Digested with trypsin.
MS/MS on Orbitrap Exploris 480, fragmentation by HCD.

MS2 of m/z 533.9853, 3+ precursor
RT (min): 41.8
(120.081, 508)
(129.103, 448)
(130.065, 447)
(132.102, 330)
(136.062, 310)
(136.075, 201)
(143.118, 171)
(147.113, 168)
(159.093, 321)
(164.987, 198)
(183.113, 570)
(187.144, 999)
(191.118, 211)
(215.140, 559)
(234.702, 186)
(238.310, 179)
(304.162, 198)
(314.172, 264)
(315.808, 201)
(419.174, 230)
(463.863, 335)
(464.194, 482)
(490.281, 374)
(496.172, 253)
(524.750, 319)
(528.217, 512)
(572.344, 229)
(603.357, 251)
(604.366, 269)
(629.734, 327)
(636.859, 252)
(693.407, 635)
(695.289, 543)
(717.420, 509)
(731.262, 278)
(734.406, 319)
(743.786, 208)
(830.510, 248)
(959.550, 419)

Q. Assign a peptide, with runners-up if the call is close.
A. TLLEALEITERLAK [firm]

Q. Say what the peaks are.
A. y1-H2O 129.103, y1 147.113, a2 187.144, b2 215.140, int. LEA 314.172, y10++ 572.344, y11++ 636.859, y12++ 693.407, y6 717.420, y7 830.510, y8 959.550

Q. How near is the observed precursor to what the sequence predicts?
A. The calculated m/z comes out at 533.9821, for an error of +6.1 ppm.